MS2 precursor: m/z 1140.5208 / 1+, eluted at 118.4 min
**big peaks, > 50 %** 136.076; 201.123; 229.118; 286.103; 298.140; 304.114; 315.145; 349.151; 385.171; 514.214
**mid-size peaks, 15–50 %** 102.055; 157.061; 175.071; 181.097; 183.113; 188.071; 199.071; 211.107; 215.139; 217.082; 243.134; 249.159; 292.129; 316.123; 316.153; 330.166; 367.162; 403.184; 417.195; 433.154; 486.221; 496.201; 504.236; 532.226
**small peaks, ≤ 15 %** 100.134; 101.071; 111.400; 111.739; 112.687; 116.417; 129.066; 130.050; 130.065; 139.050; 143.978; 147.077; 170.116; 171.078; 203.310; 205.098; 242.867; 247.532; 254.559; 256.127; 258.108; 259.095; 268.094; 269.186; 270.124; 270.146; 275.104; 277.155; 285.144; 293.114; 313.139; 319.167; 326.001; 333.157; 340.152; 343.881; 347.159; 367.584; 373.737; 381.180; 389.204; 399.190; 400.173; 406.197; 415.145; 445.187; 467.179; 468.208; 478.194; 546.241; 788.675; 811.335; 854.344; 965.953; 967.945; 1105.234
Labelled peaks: 101.071 imm(Q); 102.055 a1; 136.076 imm(Y); 201.123 a2; 205.098 y1; 229.118 b2; 286.103 internal SSE-H2O; 304.114 internal SSE; 315.145 y2-H2O; 316.153 b3; 330.166 internal SEI; 333.157 y2; 385.171 b4-H2O; 403.184 b4; 406.197 internal EIY; 514.214 b5-H2O; 532.226 b5
Assignment: EVSSEIYQW (confident)
Modifications: none; Formula: C52H73N11O18; Mass error: +0.0 ppm; Explained intensity: 43%; Backbone bonds with an ion: 6 of 8; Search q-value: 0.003; From protein: DNA-binding protein SATB1 (SATB1, Q01826); Order taken from the database: E1-V2, I6-Y7

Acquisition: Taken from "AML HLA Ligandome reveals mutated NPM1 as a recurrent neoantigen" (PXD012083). Species sampled: Homo sapiens. Experimental condition: material: peripheral blood mononuclear cells; clinical group: acute myeloid leukemia; extract: HLA-bound peptides (immunoprecipitation). The workflow contained no protease digestion step. These are HCD spectra.